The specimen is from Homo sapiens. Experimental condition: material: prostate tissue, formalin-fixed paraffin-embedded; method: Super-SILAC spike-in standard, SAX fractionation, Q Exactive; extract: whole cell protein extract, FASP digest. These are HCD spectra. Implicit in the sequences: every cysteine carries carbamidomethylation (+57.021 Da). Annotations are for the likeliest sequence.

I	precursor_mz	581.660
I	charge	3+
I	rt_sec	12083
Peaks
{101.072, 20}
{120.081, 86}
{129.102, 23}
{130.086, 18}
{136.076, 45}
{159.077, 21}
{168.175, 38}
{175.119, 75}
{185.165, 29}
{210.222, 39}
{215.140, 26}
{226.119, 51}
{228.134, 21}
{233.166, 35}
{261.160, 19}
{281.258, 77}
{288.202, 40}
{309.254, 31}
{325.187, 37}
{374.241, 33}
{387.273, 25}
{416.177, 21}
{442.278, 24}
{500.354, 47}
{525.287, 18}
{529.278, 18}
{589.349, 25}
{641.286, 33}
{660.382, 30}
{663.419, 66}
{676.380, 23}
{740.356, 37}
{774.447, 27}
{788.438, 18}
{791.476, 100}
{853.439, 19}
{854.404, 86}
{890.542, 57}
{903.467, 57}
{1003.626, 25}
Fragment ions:
y6: 791.476
y1: 175.119
y5: 663.419
y7: 890.542
internal-PQ: 226.119
y4: 500.354
immonium Y: 136.076
y2: 288.202
b8: 740.356
internal-PQV: 325.187
b7: 641.286
y6-NH3: 774.447
y8: 1003.626
y3: 387.273
b2: 159.077
internal-QV: 228.134
b5: 416.177
immonium Q: 101.072
b9: 853.439
Possible peptides:
1) ASGAEPQVLVQYLVLR, probability 0.90
Modifications: none
Matched intensity: 50%
Bond coverage: 11 of 15
Protein: Putative peptidyl-tRNA hydrolase PTRHD1 (PTRHD1, Q6GMV3)
Residues: 17-32